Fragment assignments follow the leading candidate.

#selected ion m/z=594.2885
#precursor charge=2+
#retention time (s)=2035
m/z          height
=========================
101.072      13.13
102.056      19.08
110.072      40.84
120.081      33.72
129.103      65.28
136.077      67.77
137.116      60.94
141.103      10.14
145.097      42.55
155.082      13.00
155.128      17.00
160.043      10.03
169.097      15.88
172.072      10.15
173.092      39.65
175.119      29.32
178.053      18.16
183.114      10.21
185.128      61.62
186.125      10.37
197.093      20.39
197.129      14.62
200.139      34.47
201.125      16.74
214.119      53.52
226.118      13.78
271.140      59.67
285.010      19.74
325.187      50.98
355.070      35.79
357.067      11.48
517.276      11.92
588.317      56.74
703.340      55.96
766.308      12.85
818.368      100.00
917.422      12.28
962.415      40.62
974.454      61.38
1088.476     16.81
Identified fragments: F immonium = 120.081; internal NG = 172.072; y1 = 185.128; a2 = 186.125; b2-NH3 = 197.093; b2 = 214.119; b3 = 271.140; y4 = 517.276; y5 = 588.317; y6 = 703.340; y7 = 818.368; y9 = 974.454
Leading candidate: VNGVDDAANFR(+10.01), 99%
Modified residues: a heavy SILAC label on R11
Calculated mass: 1186.5606 Da
Precursor mass error: +1.5 ppm
Explained intensity: 42%
Bonds covered: 7 of 10
Neutral mass: 1186.562 Da
Order not fixed by the main ion series: V1-N2, A8-F10

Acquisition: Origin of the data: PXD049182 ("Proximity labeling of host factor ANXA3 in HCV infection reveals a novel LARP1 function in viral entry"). Conditions of this sample: organism: Homo sapiens; hepatitis C virus; strain: Huh7.5; material: cell lysate streptavidin pull-down; extract: biotinylated proteins, streptavidin enrichment, in-gel trypsin digest. Proteins were cut into peptides with trypsin. The instrument in this experiment was Q Exactive; ions were fragmented by HCD.